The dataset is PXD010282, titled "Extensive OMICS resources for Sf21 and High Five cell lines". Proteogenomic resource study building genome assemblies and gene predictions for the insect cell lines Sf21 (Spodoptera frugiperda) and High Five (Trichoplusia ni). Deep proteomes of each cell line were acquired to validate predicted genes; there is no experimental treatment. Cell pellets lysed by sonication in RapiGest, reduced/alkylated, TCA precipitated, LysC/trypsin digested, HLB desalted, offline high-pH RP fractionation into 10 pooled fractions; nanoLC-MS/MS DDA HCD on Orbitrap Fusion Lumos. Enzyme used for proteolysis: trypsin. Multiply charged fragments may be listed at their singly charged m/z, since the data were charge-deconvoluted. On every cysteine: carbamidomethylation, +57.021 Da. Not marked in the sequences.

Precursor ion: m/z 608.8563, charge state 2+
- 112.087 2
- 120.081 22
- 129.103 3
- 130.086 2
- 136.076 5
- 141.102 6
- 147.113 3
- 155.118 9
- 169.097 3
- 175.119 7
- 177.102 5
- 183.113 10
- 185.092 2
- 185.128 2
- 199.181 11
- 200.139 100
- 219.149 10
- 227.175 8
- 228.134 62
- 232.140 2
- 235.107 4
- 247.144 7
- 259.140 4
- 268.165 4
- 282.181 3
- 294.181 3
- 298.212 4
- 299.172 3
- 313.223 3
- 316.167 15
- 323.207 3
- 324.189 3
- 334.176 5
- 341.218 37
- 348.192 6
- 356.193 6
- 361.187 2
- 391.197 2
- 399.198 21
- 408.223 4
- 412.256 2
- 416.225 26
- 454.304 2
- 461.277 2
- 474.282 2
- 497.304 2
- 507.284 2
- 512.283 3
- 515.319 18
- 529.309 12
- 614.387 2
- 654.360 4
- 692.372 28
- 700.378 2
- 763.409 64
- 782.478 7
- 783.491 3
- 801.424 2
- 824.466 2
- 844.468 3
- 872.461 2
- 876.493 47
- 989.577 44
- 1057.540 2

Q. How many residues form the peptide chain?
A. Residue count: 11.

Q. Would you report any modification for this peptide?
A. Nope.

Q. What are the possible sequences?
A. NILIAYLPSGR
How sure: 0.99

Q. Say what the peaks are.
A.
112.087,imm(R-NH3)
136.076,imm(Y)
175.119,y1
185.092,internal PS
185.128,internal IA
199.181,internal IL-CO
200.139,a2
227.175,internal IL
228.134,b2
232.140,y2
235.107,internal AY
298.212,internal LIA
313.223,a3
323.207,b3-H2O
324.189,b3-NH3
341.218,b3
348.192,internal IAY
399.198,y4-NH3
416.225,y4
454.304,b4
461.277,internal LIAY
512.283,y5-NH3
529.309,y5
692.372,y6
763.409,y7
876.493,y8
989.577,y9

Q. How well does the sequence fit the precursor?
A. Theoretical m/z 608.8561; mass error +0.4 ppm.

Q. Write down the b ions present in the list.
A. b2, b3 and b4.